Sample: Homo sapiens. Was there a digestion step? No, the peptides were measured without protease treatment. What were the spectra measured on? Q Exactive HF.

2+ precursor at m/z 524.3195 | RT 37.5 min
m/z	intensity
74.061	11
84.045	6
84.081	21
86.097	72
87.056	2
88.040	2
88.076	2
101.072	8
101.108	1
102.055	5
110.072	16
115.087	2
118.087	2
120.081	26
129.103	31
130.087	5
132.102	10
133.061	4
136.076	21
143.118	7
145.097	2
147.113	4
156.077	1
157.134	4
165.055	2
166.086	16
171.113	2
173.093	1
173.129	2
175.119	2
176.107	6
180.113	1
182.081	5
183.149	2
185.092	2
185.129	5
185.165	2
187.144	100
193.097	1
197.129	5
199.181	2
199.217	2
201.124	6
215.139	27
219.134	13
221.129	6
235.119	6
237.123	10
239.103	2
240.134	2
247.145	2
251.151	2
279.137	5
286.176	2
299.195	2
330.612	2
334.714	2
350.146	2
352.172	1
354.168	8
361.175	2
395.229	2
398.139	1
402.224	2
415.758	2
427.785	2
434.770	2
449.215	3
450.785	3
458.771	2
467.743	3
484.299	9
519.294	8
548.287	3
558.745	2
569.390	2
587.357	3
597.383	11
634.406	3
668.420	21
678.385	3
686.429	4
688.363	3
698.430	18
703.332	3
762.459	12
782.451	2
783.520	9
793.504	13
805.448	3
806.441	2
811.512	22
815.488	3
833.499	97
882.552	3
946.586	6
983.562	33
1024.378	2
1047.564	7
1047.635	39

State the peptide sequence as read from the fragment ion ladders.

Precursor record: m/z 524.3195 | charge 2+ | neutral mass 1046.624 Da.

Series: y; read from: C-terminus; start: water plus a proton (19.018):
y1 166.086: +147.068 = F
y2 237.123: +71.037 = A
y? 634.406: +397.283 = an unread stretch
y? 762.459: +128.053 = Q
y? 833.499: +71.040 = A
y? 946.586: +113.087 = L/I
Subtracting the last y ion from MH+: 101.05 = T

b series, read from the N-terminus, starting from a proton (1.007):
b2 215.139: +214.132 = a gap that fits L/I + T (order open)
b3 286.176: +71.037 = A
b? 698.430: +412.254 = an unread stretch
b? 811.512: +113.082 = L/I
b? 882.552: +71.040 = A
Mass difference, last b ion to MH+ minus H2O: 147.07 = F

Given the precursor mass, the b ion at 698.430 and the y ion at 634.406 break bonds that are 284.20 apart: a gap that fits K + R (order open)

Result: TLAQ<gap 284.20>LAF, incomplete where a mass is shown. Mass does not tell L from I, so L stands for either.

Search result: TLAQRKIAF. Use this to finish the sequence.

- RK: calculated 284.196, observed 284.20
Its calculated mass is 1046.624 Da, and the precursor gives 1046.624.

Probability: 0.99
Assignments:
m/z 74.061: a1
m/z 84.045: imm Q-NH3
m/z 84.081: imm K-NH3
m/z 86.097: imm L/I
m/z 101.072: imm Q
m/z 101.108: imm K
m/z 120.081: imm F
m/z 157.134: LA-CO internal
m/z 166.086: y1
m/z 185.129: LA internal
m/z 187.144: a2
m/z 197.129: b2-H2O
m/z 215.139: b2
m/z 237.123: y2
m/z 286.176: b3
m/z 484.299: AQRK internal
m/z 634.406: y5
m/z 698.430: b6
m/z 762.459: y6
m/z 783.520: a7
m/z 793.504: b7-H2O
m/z 811.512: b7
m/z 833.499: y7
m/z 882.552: b8
m/z 946.586: y8
m/z 1047.635: precursor